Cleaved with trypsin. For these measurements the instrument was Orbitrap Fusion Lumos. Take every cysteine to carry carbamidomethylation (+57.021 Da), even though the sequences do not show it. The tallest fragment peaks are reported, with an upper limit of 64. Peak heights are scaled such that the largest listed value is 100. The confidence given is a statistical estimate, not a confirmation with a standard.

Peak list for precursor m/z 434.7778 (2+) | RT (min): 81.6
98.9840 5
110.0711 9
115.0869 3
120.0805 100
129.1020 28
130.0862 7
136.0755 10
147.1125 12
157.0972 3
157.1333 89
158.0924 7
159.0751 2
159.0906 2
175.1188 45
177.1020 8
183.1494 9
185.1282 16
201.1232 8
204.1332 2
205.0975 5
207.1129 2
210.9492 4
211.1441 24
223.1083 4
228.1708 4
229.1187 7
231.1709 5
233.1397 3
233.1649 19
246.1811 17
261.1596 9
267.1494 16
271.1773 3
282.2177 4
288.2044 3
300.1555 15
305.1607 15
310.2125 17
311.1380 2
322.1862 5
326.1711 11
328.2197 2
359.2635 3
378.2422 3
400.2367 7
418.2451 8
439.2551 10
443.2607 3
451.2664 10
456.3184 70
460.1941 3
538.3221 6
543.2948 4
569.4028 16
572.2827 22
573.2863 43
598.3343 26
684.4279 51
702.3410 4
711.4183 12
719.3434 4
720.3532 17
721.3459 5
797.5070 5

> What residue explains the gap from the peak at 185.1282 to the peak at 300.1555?
The spacing of 115.0273 matches aspartate (D), whose residue mass is 115.0269.

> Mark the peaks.
147.11 = y1, 246.18 = y2, 359.26 = y3, 456.32 = y4, 569.40 = y5, 684.43 = y6, 797.51 = y7, 185.13 = b2, 300.16 = b3, 129.10 = y1-18, 130.09 = y1-17, 228.17 = y2-18, 157.13 = a2, 310.21 = int(PLV), 326.17 = int(DIP), 439.26 = int(LDIP)

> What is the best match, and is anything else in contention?
ALDIPLVK, 99%

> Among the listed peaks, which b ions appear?
b2 and b3.

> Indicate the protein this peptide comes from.
Pre-mRNA-processing-splicing factor 8 (PRPF8, Q6P2Q9), residues 421 to 428.

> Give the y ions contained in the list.
y1, y2, y3, y4, y5, y6 and y7.